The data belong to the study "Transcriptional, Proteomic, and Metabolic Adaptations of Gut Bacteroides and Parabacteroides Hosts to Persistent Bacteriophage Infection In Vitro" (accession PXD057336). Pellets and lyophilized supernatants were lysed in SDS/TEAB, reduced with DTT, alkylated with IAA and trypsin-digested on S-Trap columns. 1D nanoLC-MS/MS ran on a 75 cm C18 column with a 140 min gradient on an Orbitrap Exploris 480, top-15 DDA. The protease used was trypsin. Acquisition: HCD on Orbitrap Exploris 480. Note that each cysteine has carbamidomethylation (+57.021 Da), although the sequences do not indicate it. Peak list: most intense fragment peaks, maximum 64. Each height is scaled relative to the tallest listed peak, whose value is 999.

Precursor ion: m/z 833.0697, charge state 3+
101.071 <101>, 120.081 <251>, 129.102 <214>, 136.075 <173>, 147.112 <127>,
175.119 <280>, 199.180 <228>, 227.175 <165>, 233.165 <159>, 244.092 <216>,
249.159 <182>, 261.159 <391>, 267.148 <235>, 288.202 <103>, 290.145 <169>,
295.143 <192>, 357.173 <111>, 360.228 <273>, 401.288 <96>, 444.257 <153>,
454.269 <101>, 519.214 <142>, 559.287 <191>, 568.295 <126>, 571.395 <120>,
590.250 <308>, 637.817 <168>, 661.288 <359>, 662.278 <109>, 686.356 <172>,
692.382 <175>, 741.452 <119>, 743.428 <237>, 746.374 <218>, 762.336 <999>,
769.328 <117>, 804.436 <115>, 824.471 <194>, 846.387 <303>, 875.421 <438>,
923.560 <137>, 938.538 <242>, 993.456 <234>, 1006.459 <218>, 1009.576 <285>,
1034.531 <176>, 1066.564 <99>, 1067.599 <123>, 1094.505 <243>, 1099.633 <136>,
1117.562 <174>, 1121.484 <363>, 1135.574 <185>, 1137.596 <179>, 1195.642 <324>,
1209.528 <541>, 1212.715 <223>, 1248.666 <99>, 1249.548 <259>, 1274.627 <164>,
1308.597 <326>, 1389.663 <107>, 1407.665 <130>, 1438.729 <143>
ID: FFATKPAEAATLQDMITAANDDR
Certainty: 0.99
Runners-up: nothing close
Chemical formula: C108H169N29O37S
Calculated mass: 2496.1955 Da
Bond coverage: 14 of 22
Observed mass: 2496.187 Da
Order taken from the database: A3-P6, A7-A10, N20-D21
Interpreted peaks: 101.071 is Imm-Q | 120.081 is Imm-F | 175.119 is y1 | 244.092 is internal-QD | 267.148 is a2 | 290.145 is y2 | 295.143 is b2 | 357.173 is internal-LQD | 519.214 is y4 | 559.287 is b11-H2O 2+ | 568.295 is b11 2+ | 590.250 is y5 | 661.288 is y6 | 692.382 is b6 | 746.374 is b14 2+ | 762.336 is y7 | 875.421 is y8 | 1006.459 is y9 | 1034.531 is b10 | 1117.562 is b11-H2O | 1121.484 is y10 | 1135.574 is b11 | 1248.666 is b12 | 1249.548 is y11